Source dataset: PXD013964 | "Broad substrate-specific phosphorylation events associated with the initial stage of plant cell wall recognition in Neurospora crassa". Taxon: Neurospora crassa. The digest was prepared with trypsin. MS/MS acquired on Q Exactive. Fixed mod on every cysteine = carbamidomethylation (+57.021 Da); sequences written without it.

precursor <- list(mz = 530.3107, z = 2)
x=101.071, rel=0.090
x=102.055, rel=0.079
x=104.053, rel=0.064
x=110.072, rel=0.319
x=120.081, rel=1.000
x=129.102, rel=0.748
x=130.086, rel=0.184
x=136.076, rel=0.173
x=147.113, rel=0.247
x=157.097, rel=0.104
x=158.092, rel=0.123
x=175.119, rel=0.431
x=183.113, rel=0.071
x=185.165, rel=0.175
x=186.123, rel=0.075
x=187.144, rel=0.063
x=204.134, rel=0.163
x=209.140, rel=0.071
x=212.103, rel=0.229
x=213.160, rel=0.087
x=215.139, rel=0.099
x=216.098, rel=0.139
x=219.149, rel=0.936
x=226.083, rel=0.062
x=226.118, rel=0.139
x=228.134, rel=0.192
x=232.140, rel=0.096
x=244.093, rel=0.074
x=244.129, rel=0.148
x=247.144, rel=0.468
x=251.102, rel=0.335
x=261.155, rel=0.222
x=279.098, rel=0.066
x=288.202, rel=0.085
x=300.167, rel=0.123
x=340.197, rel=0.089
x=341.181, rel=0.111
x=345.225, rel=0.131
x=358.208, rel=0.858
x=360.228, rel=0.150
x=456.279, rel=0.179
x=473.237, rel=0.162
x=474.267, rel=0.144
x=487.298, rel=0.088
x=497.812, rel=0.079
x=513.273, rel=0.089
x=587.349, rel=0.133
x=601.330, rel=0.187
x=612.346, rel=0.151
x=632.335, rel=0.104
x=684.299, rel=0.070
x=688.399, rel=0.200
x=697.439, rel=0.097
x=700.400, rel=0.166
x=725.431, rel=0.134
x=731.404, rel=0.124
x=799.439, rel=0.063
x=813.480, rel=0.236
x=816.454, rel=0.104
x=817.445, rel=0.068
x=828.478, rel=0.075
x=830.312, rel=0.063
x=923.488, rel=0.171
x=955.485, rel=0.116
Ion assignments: y1 = 147.113, y2 = 261.155, y3 = 358.208, y4 = 473.237, y5 = 601.330, y6 = 700.400, y7 = 813.480, b2 = 247.144, b3 = 360.228, y1-18 = 129.102, y1-17 = 130.086, y2-17 = 244.129, y3-18 = 340.197, y3-17 = 341.181, a2 = 219.149, int VL-28 = 185.165, int PN = 212.103, int VL = 213.160, int LVKD = 456.279, F immonium = 120.081
Ranked matches:
* FVLVKDPNK, 99%
Modified residues: none
Calculated monoisotopic mass: 1058.6124 Da
Matched intensity: 55%
Backbone bonds with an ion: 7 of 8
Protein match: Eukaryotic translation initiation factor 3 subunit D (NCU07380, Q7S2I2)
Location: 551-559
Species: Neurospora crassa